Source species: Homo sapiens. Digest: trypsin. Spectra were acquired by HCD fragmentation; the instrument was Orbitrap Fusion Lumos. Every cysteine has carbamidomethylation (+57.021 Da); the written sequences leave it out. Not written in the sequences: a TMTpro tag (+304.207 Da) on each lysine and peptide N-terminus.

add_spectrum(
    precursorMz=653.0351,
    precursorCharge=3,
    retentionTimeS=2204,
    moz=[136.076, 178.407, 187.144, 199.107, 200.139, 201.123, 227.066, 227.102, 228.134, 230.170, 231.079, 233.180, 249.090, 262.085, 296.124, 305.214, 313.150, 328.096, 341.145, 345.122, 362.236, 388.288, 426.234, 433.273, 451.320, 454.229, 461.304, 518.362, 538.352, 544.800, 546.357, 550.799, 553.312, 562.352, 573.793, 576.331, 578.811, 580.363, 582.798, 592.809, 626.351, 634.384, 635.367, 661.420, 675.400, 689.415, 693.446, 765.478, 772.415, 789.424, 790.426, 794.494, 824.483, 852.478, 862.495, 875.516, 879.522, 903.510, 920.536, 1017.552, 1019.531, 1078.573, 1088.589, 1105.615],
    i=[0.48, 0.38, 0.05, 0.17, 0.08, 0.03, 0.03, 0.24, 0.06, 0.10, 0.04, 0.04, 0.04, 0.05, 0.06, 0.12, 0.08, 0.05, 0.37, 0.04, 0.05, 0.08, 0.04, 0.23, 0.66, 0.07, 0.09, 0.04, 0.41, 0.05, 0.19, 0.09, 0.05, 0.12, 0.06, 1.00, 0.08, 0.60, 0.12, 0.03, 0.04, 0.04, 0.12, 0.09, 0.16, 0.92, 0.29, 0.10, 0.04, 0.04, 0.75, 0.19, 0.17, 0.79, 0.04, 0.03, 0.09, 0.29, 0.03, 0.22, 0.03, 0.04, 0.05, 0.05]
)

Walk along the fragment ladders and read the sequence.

Charge 3+ and m/z 653.0351 put the neutral mass of the precursor at 1956.083 Da.

The y series goes from the C-terminus, and its starting value is water plus a proton (19.018):
y1 451.320: +432.302 = K(+304.21)
y2 538.352: +87.032 = S
y4 765.478: +227.126 = perhaps A + R, or L/I + N, or Q + V (order unknown)
y5 879.522: +114.044 = N
y7 1105.615: +226.093 = perhaps E + P (order unknown)
Gap between the last y ion and the whole peptide (MH+): 851.48 = unidentified residues

We read the b series from the N-terminus, starting from a proton (1.007):
b1 362.236: +361.229 = G with the terminal +304.21
b2 461.304: +99.068 = V
b3 576.331: +115.027 = D
b4 689.415: +113.084 = L/I
b5 852.478: +163.063 = Y
b7 1078.573: +226.095 = perhaps E + P (order unknown)

Sequence with mass gaps: GVDLY[gap 226.095]N[gap 227.126]SK. Any L could be I.

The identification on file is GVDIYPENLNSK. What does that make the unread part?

226.095 Da is PE, whose residues add up to 226.095.
227.126 Da is LN, whose residues add up to 227.127.
Total: 1956.081 Da calculated, 1956.083 Da from the precursor.

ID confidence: 99%
Peak assignments: y1 (451.32), y2 (538.35), y4 (765.48), y5 (879.52), y7 (1105.62), y7++ (553.31), b1 (362.24), b2 (461.30), b3 (576.33), b4 (689.42), b5 (852.48), b7 (1078.57), y3-H2O (634.38), y3-NH3 (635.37), y5-NH3 (862.50), y7-NH3 (1088.59), y7-NH3++ (544.80), y11-H2O++ (789.42), a4 (661.42), a5 (824.48), internal PE-CO (199.11), internal NL-CO (200.14), internal PE (227.10), internal NL (228.13), internal PEN (341.15), internal PENL (454.23), immonium Y (136.08), cleaved tag (305.21)
Likely also present: QIEDLNM[Oxidation]TLEK (3+, m/z 653.36): b2 (546.36), y2 (580.36), b3 (675.40), y3 (693.45), b4 (790.43), y4 (794.49), b5 (903.51), b6 (1017.55)